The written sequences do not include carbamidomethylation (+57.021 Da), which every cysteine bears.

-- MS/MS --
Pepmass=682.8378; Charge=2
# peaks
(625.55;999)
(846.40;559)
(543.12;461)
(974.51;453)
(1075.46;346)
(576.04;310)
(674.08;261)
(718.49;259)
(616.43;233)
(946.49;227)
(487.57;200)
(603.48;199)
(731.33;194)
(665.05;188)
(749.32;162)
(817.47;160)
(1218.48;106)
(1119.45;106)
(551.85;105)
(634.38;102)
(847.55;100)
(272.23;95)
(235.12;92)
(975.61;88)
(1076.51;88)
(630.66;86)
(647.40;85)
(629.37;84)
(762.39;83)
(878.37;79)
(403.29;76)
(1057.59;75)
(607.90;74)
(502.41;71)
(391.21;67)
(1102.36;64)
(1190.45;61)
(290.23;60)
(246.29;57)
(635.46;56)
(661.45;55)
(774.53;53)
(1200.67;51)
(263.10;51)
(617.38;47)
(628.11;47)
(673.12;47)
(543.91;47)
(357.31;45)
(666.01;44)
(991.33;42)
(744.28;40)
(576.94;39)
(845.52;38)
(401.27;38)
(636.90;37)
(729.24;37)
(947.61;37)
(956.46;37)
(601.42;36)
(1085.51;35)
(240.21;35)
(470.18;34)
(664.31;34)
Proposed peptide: DFQKDDELQVK (0.99)
Modifications: none; Monoisotopic mass: 1363.6620 Da; Intensity explained: 50%; Backbone bonds with an ion: 10 of 10; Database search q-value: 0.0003; Stretches of unproven order: none
Peak labels:
235.12 a2
246.29 y2
263.10 b2
391.21 b3
502.41 b4-NH3
551.85 y9++
616.43 y5
625.55 y10++
634.38 b5
635.46 b5 isotope
674.08 parent-H2O++
731.33 y6 or b6-H2O
749.32 b6
846.40 y7
847.55 y7 isotope
878.37 b7
956.46 y8-H2O
974.51 y8
975.61 y8 isotope
991.33 b8
1085.51 y9-NH3
1119.45 b9
1200.67 b10-H2O
1218.48 b10

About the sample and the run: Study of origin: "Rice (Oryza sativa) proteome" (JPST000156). Sample from Oryza sativa. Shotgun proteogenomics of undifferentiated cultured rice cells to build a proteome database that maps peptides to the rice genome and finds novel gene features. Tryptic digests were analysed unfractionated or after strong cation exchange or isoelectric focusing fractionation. Recorded for this sample: material: undifferentiated cultured cells; extract: tryptic digest. Digestion enzyme: trypsin. Spectrometer: LTQ Orbitrap. Expect fragment mass errors of up to 0.5 m/z.